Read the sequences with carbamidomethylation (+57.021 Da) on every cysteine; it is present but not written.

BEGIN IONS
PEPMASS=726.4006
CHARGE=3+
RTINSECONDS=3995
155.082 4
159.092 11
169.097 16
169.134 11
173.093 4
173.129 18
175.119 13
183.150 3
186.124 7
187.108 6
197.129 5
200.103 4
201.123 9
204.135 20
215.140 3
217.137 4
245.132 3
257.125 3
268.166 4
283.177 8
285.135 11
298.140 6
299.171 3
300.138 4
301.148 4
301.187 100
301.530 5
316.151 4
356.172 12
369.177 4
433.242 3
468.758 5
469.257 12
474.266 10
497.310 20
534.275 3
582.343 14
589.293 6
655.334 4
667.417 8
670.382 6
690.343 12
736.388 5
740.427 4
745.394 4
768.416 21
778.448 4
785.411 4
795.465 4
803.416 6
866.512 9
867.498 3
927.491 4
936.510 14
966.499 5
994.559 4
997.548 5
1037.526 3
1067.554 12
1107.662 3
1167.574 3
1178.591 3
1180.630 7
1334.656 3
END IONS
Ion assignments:
| m/z | ion |
|---|---|
| 155.082 | PG internal |
| 159.092 | W immonium |
| 169.097 | PA internal |
| 169.134 | PV-CO internal |
| 186.124 | y2-H2O |
| 187.108 | y2-NH3 |
| 197.129 | PV internal |
| 200.103 | AQ internal |
| 204.135 | y2 |
| 217.137 | ML-CO internal |
| 245.132 | ML internal |
| 257.125 | AQG internal |
| 268.166 | GLP internal |
| 283.177 | y3-H2O |
| 285.135 | b2 |
| 299.171 | QGL internal |
| 300.138 | PAM internal |
| 301.187 | y3 |
| 356.172 | b3 |
| 433.242 | b7(2+) |
| 468.758 | b8(2+) |
| 469.257 | b4 |
| 497.310 | y5 |
| 534.275 | b9(2+) |
| 582.343 | b5 |
| 667.417 | y7 |
| 740.427 | a6 |
| 768.416 | b6 |
| 778.448 | y8-NH3 |
| 795.465 | y8 |
| 866.512 | y9 |
| 936.510 | b8 |
| 997.548 | y10 |
| 1067.554 | b9 |
| 1180.630 | b10 |
Candidate sequences:
* FHAIIWPAMLMAQGLPVPGK - confident
Molecular formula: C104H161N25O22S2 | Organism: Streptomyces peucetius | Residues whose order the peaks leave open: F1-H2, G14-L15, P16-V17, G19-K20

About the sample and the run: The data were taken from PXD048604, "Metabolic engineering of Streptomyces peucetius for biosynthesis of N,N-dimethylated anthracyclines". The sample originates from Streptomyces peucetius subsp. caesius. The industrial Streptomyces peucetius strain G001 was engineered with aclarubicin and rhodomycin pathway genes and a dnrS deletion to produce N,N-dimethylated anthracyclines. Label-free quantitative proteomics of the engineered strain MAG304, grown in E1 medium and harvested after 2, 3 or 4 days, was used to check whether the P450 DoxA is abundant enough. The protein sample was treated with trypsin for digestion. MS2 spectra: HCD, acquired on Q Exactive HF.